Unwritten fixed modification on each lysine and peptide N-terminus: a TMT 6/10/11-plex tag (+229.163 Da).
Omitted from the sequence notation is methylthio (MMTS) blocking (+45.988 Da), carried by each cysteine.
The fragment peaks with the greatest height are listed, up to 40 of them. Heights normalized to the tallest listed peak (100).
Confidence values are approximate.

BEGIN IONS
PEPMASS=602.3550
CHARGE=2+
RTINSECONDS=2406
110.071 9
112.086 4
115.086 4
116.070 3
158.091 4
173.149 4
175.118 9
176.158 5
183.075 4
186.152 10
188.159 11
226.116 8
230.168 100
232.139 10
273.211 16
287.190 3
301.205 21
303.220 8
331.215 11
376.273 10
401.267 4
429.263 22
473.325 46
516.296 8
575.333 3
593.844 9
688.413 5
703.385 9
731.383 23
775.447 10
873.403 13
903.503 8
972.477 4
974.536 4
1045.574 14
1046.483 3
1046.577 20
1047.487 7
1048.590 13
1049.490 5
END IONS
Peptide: AQSSQPK (confident)
Formula: C46[13C]8H92N12[15N]2O16; Calculated monoisotopic mass: 1202.7025 Da; Bonds covered: 5 of 6; Measured neutral mass: 1202.695 Da; Stretches of unproven order: S4-Q5
Annotated peaks:
- 376.273: y1
- 473.325: y2
- 688.413: y4
- 775.447: y5
- 903.503: y6
- 301.205: b1
- 429.263: b2
- 516.296: b3
- 731.383: b5
- 273.211: a1
- 401.267: a2
- 703.385: a5
- 593.844: parent-NH3²⁺
- 230.168: cleaved tag

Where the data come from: Species listed for the study: Mus musculus and Rattus norvegicus. Digestion of the proteins employed trypsin. Note that the instrument was Q Exactive HF.